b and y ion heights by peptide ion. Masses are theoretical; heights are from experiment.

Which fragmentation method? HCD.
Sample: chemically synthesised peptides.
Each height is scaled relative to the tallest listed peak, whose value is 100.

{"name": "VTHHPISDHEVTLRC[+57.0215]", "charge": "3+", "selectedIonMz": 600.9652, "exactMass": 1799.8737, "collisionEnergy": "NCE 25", "productMz": [179.048, 201.123, 335.150, 338.182, 448.234, 457.729, 475.241, 512.752, 549.281, 558.759, 577.273, 626.807, 648.350, 663.827, 732.357, 777.392, 800.886, 887.437], "intensity": [40, 12, 6, 25, 13, 19, 25, 17, 35, 11, 44, 21, 32, 100, 71, 21, 18, 15], "ion": ["y1+", "b2+", "y2+", "b3+", "y3+", "y7++", "b4+", "b9++", "y4+", "y9++", "b10++", "b11++", "y5+", "y11++", "y12++", "y6+", "y13++", "b8+"]}

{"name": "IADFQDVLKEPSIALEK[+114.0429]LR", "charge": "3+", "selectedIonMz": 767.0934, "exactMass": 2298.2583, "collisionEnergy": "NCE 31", "productMz": [175.119, 185.128, 288.203, 300.155, 386.737, 422.256, 447.224, 478.798, 530.341, 570.840, 575.282, 580.303, 628.830, 635.362, 659.383, 672.346, 690.309, 699.409, 728.888, 755.951, 764.406, 772.468, 789.378, 805.485, 843.505, 862.999, 902.462, 927.028, 956.589, 1000.562, 1030.557, 1043.621, 1058.076, 1093.594, 1140.674, 1159.599, 1269.716, 1343.684, 1397.811, 1456.768, 1510.895], "intensity": [14, 51, 12, 50, 13, 8, 9, 4, 32, 31, 7, 6, 3, 4, 71, 8, 10, 18, 3, 19, 4, 72, 19, 12, 100, 38, 11, 25, 16, 25, 4, 16, 58, 39, 61, 20, 17, 8, 8, 2, 4], "ion": ["y1+", "b2+", "y2+", "b3+", "y5++", "y6++", "b4+", "y7++", "y3+", "y9++", "b5+", "b10++", "b11++", "y10++", "y4+", "b12++", "b6+", "y11++", "b13++", "y12++", "b14++", "y5+", "b7+", "y13++", "y6+", "y14++", "b8+", "y15++", "y7+", "y16++", "b9+", "y8+", "y17++", "y18++", "y9+", "b10+", "y10+", "b12+", "y11+", "b13+", "y12+"]}

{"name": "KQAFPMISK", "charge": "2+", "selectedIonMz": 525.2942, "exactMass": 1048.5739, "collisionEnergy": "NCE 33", "productMz": [147.113, 234.145, 257.161, 347.229, 475.266, 575.322, 703.360, 722.391, 793.428, 816.444, 903.476, 921.486], "intensity": [87, 75, 12, 25, 25, 100, 37, 25, 75, 12, 25, 37], "ion": ["y1+", "y2+", "b2+", "y3+", "b4+", "y5+", "b6+", "y6+", "y7+", "b7+", "b8+", "y8+"]}

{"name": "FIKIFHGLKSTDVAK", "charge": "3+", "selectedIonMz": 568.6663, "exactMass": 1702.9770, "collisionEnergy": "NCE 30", "productMz": [147.113, 218.150, 261.160, 317.218, 374.714, 389.255, 393.737, 422.247, 459.766, 502.339, 528.296, 533.293, 601.830, 620.325, 658.372, 694.390, 722.420, 743.924, 748.420, 778.962, 786.466, 861.504, 918.525, 956.572, 1055.584, 1202.653], "intensity": [26, 14, 13, 13, 3, 3, 2, 4, 6, 5, 9, 4, 18, 11, 33, 12, 100, 4, 9, 8, 3, 5, 9, 2, 3, 2], "ion": ["y1+", "y2+", "b2+", "y3+", "y7++", "b3+", "b6++", "b7++", "y9++", "b4+", "y10++", "y5+", "y11++", "y6+", "y12++", "b12++", "y13++", "b13++", "y7+", "y14++", "b6+", "y8+", "y9+", "b8+", "y10+", "y11+"]}

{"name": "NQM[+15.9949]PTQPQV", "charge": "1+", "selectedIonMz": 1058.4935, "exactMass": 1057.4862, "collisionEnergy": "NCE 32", "productMz": [243.109, 343.198, 390.144, 471.256, 588.245, 669.357, 716.303, 816.392], "intensity": [79, 100, 86, 8, 13, 53, 18, 6], "ion": ["b2+", "y3+", "b3+", "y4+", "b5+", "y6+", "b6+", "y7+"]}

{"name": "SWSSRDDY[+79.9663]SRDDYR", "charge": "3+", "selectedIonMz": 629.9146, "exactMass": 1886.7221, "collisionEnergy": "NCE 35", "productMz": [175.119, 274.119, 338.182, 453.209, 527.703, 585.217, 604.284, 660.754, 718.267, 719.311, 764.297, 775.781, 807.813, 834.338], "intensity": [22, 10, 100, 4, 10, 4, 3, 3, 11, 7, 3, 41, 3, 14], "ion": ["y1+", "b2+", "y2+", "y3+", "y7++", "y8++", "b5+", "b10++", "b11++", "b6+", "y11++", "b12++", "y12++", "b7+"]}

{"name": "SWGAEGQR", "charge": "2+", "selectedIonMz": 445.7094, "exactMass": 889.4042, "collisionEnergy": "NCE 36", "productMz": [175.119, 274.119, 331.140, 360.199, 489.242, 560.279, 617.300], "intensity": [11, 10, 3, 15, 12, 9, 100], "ion": ["y1+", "b2+", "b3+", "y3+", "y4+", "y5+", "y6+"]}